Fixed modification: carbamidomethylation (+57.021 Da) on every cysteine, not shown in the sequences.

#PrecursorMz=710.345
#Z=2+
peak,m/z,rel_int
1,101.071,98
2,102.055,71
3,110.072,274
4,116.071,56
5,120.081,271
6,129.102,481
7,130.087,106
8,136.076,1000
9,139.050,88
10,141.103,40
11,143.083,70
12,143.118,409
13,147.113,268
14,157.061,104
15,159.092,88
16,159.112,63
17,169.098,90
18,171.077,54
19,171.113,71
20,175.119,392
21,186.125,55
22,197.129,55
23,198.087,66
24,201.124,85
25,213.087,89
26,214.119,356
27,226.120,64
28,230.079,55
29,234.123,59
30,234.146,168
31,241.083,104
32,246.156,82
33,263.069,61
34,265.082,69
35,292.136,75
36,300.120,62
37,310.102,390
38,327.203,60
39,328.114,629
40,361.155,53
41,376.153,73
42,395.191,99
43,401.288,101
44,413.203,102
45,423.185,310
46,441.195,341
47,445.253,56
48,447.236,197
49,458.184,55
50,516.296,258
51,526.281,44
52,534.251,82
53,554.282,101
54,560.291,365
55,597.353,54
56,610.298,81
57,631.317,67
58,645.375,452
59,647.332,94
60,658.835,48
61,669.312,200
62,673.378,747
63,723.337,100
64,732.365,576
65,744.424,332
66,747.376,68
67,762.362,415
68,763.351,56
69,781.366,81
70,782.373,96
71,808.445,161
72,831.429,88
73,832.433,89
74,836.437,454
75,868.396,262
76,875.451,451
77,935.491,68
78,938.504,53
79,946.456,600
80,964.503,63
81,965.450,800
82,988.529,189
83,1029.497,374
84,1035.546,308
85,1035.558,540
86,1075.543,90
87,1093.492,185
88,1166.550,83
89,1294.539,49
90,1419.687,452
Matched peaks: y1 at 175.119 | y2 at 246.156 | y4 at 445.253 | y6 at 631.317 | y7 at 732.365 | y8 at 831.429 | y9 at 946.456 | y10 at 1093.492 | b3 at 214.119 | b4 at 327.203 | y10-CH4SO at 1029.497 | a3 at 186.125 | precursor at 1419.687 | imm. Q at 101.071 | y8 isotope at 832.433
Leading candidate: GGVIM(ox)DVTDAAQAR, 99%
Modifications: oxidation on M5 | Chemical formula: C57H98N18O22S | Intensity explained: 20% | Backbone bonds with an ion: 9 of 13 | Taxon: Verticillium dahliae | Measured neutral mass: 1418.675 Da | Order not fixed by the main ion series: G1-V3, D9-A10, A11-Q12

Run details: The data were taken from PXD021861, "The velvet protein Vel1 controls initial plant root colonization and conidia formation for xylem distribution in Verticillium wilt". The sample was obtained from Verticillium dahliae JR2. Mycelium grown 72 h in potato dextrose medium; lysate GFP-Trap pull-down, glycine elution, chloroform-methanol precipitation, RapiGest, trypsin digestion, StageTip cleanup; nanoLC on PepMap C18 50 cm column, Q Exactive HF, HCD, label-free quantification. Conditions of this sample: strain: JR2; material: mycelium; medium: potato dextrose medium; time: 72 h growth; extract: GFP-Trap affinity pull-down. Protease: trypsin. Acquisition was done on Q Exactive HF. Fragment m/z values are singly charged equivalents where a charge could be assigned, and as recorded otherwise.